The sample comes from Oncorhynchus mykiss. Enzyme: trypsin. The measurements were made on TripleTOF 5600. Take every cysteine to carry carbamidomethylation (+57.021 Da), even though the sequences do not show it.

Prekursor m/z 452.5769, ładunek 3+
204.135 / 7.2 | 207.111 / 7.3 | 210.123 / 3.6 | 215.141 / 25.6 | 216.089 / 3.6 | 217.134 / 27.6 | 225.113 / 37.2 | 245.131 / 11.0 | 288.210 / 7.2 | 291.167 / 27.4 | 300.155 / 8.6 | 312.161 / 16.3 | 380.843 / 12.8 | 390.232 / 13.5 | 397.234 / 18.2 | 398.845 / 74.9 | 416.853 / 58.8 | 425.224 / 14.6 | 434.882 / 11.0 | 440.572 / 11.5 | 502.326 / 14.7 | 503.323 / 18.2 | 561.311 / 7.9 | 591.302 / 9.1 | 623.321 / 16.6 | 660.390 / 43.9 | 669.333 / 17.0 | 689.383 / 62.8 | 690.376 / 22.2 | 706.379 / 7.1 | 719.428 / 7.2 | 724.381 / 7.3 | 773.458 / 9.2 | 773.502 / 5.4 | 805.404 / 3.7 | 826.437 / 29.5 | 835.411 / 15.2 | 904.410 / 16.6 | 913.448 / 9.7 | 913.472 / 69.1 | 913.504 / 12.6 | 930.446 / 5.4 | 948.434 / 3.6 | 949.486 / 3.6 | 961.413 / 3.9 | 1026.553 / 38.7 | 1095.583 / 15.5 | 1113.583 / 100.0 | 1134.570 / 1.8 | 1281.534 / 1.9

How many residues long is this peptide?
Residue count: 13.

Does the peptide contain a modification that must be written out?
Modifications to report: none.

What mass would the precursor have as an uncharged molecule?
With 1.00728 as the proton mass, (m/z − 1.00728) × 3 = 1354.709 Da.

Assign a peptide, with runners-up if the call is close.
ELSLSHGELVSGK
Assignment confidence: very strong

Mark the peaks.
y11 at 1113.583; y9 at 913.472; y7 at 689.383; y10 at 1026.553; y8 at 826.437; y3 at 291.167; a2 at 215.141; y5 at 503.323; b3-H2O at 312.161; y11-H2O at 1095.583; y4 at 390.232; int. GEL at 300.155; y2 at 204.135; b11-H2O at 1134.570

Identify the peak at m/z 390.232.
m/z 390.232 is assigned as y4, that is, the last 4 residues (VSGK), charge 1+.

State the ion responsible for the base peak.
The ion y11 accounts for m/z 1113.583: the last 11 residues (SLSHGELVSGK), charge 1+.

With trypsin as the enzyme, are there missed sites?
No missed cleavages.